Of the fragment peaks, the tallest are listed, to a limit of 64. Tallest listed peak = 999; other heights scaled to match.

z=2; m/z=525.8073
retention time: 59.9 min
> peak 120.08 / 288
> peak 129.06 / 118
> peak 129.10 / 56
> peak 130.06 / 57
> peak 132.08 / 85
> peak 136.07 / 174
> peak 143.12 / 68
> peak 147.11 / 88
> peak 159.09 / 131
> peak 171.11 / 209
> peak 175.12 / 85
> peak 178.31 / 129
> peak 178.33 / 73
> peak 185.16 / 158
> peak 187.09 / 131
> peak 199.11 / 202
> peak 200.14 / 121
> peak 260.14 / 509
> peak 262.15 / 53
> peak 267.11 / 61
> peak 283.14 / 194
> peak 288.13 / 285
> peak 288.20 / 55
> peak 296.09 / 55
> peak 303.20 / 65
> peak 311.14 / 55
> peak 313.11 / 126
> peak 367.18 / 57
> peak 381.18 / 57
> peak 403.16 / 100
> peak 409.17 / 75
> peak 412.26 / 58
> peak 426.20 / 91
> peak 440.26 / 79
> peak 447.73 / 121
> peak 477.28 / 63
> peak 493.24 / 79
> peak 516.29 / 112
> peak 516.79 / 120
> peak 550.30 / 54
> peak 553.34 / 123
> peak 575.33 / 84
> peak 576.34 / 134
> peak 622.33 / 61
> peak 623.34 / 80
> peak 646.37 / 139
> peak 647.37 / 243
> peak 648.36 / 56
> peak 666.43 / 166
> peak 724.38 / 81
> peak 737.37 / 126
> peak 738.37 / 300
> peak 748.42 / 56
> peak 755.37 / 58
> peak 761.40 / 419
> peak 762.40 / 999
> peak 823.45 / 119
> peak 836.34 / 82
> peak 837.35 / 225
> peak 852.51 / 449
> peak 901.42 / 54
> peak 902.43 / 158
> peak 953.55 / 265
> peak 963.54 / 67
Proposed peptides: {"PTWLIHGVK": 0.99}
Modified residues: none
Theoretical neutral mass: 1049.6022 Da
Error: -2.0 ppm
Matched intensity: 21%
Cleavages seen: 7 of 8
Precursor neutral mass: 1049.600 Da
Specificity: one end was not made by the enzyme
Order not fixed by the main ion series: G7-V8
Assigned peaks: [(852.51, "y7"), (953.55, "y8"), (171.11, "a2"), (199.11, "b2"), (666.43, "y6"), (159.09, "Imm-W"), (553.34, "y5"), (147.11, "y1"), (440.26, "y4"), (303.20, "y3"), (477.28, "y8^2+"), (367.18, "b3-H2O"), (129.10, "y1-H2O")]

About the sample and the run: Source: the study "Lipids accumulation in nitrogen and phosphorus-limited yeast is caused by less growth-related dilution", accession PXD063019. Species in the dataset: Yarrowia lipolytica and Rhodotorula toruloides. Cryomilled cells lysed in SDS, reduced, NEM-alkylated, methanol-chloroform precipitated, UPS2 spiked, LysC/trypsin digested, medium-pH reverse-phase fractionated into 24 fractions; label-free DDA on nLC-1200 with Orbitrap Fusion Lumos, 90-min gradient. Sample conditions: strain: IFO0880; material: cells; method: label-free data-dependent acquisition, Orbitrap Fusion Lumos. Protease: trypsin. Tandem mass spectra were obtained by HCD.